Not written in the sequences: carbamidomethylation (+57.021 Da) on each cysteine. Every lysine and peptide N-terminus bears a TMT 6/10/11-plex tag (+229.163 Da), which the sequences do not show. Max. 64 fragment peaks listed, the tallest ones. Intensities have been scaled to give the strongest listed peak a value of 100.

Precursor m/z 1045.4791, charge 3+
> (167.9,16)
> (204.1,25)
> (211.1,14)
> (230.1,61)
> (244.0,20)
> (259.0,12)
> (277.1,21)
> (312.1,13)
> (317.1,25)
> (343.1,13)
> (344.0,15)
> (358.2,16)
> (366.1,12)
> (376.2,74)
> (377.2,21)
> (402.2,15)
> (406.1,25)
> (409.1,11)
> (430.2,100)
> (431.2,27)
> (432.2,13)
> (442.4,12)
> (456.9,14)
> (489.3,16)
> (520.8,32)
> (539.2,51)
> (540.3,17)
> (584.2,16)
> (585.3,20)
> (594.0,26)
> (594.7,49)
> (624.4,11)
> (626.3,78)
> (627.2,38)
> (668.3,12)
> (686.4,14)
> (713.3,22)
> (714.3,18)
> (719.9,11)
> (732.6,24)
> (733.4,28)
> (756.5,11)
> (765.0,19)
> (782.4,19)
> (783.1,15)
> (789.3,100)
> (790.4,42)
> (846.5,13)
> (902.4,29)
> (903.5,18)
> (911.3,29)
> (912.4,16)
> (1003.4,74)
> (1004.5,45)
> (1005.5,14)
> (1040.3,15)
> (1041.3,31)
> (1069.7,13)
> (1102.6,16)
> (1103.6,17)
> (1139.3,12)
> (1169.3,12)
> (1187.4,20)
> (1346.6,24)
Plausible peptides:
#1 SLPGES[Phospho]EEM[Oxidation]M[Oxidation]EEVDQVTLYSYK (confidence 0.99)
Chemical formula: C126[13C]8H211N26[15N]2O51PS2 | Mass error: -0.4 ppm | Protein match: Inter-alpha-trypsin inhibitor heavy chain H2 (ITIH2, P19823) | Location: 55-76 | Residues whose order the peaks leave open: P3-G4, S6-Q15
Peak labels:
317.1	b1+
358.2	y1-H2O+
376.2	y1+
377.2	y1+ iso1
402.2	a2+
430.2	b2+
431.2	b2+ iso1
539.2	y2+
540.3	y2+ iso1
584.2	b4+
626.3	y3+
627.2	y3+ iso1
713.3	b5+
782.4	b6-H3PO4+
789.3	y4+
790.4	y4+ iso1
846.5	b13-H3PO4++
902.4	y5+
903.5	y5+ iso1
911.3	b7-H3PO4+
912.4	b7-H3PO4+ iso1
1003.4	y6+
1004.5	y6+ iso1
1102.6	y7+
1187.4	b9-H3PO4+

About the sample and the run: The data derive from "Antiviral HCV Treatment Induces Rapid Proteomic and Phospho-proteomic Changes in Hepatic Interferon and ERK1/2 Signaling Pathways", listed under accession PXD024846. Source species: Homo sapiens. Sample conditions: material: liver biopsy; clinical group: chronic hepatitis C virus infection; treatment: before and after direct-acting antiviral therapy mixed in TMT plex. Measured on Orbitrap Fusion. MS2 resolution: low (0.5 m/z tolerance).